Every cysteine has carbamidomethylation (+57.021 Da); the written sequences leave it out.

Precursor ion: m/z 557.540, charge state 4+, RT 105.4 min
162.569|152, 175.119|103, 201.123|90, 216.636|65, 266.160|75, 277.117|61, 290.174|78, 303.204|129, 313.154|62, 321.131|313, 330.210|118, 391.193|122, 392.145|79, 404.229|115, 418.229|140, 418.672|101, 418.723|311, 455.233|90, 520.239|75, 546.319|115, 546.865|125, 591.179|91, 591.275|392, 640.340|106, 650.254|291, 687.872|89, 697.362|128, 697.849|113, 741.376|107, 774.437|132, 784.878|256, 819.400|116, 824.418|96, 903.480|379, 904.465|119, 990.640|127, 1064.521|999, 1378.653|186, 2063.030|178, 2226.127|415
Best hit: HKPPFEVNDLFEDIKDGVK, 99%
Theoretical neutral mass: 2226.1321 Da
Intensity explained: 40%
Cleavages seen: 9 of 18
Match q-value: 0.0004
Precursor neutral mass: 2226.131 Da
Fragment assignments: b2 266.160, y3 303.204, y6²⁺ 330.210, FED internal 392.145, y4 418.229, y5 546.319, y18³⁺ 697.362, y7 774.437, b13²⁺ 784.878, y8 903.480, b9 1064.521, b18-H2O 2063.030

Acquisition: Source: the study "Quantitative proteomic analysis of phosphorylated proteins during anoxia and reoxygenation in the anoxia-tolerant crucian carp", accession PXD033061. The biological source of the sample is Carassius carassius. Conditions of this sample: material: brain; extract: phosphopeptides (TiO2 enrichment). Proteins were digested with trypsin. The spectra were recorded on Q Exactive.